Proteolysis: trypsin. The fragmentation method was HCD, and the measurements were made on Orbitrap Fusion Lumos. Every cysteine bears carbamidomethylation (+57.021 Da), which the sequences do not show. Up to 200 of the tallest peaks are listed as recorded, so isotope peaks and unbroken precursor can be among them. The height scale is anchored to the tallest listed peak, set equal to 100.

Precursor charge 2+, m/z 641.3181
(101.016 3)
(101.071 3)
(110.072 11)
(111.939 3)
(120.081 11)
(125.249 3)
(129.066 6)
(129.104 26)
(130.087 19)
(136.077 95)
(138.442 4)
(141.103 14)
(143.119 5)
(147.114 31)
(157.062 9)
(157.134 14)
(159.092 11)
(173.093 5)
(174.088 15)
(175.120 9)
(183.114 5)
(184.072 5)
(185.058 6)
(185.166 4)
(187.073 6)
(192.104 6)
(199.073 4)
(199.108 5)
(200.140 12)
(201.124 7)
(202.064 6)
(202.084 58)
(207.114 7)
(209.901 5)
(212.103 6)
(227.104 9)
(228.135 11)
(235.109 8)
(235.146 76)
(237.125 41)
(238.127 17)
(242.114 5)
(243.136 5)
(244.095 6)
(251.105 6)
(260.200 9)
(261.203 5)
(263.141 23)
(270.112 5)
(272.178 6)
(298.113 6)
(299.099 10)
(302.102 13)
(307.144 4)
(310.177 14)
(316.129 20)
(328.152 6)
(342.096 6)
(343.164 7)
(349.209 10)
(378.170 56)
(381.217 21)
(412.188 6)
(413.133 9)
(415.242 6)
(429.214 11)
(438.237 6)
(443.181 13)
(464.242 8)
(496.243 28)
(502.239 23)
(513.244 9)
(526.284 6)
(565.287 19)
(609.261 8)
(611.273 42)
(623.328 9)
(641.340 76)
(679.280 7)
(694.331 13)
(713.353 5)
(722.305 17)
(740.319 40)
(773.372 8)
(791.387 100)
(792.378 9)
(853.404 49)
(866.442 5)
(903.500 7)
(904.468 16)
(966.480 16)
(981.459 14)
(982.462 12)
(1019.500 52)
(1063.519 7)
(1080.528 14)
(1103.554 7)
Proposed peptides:
- YVDLPETDTTK 0.99
Modified residues: none; Theoretical neutral mass: 1280.6136 Da; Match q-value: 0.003
Ion assignments: 147.114 = y1, 349.209 = y3, 464.242 = y4, 565.287 = y5, 694.331 = y6, 791.387 = y7, 904.468 = y8, 1019.500 = y9, 263.141 = b2, 378.170 = b3, 129.104 = y1-H2O, 130.087 = y1-NH3, 773.372 = y7-H2O, 235.146 = a2, 328.152 = int PET, 443.181 = int PETD, 136.077 = imm. Y